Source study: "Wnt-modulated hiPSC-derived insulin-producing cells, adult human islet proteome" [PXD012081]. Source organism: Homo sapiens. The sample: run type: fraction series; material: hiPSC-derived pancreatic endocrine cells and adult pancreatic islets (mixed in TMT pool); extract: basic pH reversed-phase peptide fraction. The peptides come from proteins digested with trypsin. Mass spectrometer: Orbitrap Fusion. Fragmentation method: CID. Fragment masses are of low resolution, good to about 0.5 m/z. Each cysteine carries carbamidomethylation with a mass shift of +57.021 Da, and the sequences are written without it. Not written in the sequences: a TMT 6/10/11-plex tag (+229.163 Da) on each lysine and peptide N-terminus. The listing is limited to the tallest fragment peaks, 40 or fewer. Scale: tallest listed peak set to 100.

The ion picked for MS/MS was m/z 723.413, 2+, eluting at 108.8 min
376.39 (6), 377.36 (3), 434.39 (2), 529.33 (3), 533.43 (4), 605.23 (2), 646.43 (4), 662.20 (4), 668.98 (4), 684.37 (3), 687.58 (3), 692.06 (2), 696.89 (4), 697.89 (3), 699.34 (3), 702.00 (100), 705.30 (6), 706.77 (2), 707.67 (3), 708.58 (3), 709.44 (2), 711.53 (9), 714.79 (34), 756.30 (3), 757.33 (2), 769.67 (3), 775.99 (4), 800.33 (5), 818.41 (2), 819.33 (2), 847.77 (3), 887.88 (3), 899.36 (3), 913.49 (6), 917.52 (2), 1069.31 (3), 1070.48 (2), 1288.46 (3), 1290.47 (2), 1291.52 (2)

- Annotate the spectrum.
    529.33 y4
  913.49 y8
  434.39 b2
  533.43 b3
  646.43 b4
  818.41 b6
  917.52 b7
  711.53 y6-H2O
  699.34 b5-H2O
  714.79 parent-H2O²⁺

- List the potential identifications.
  FGVLATVPCPR 0.99

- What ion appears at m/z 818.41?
  The peak at m/z 818.41 comes from b6, that is, the first 6 residues (FGVLAT), charge 1+.

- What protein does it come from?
  Cadherin EGF LAG seven-pass G-type receptor 3 (CELSR3, Q9NYQ7), residues 2144 to 2154.

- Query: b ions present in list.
  b2, b3, b4, b6 and b7.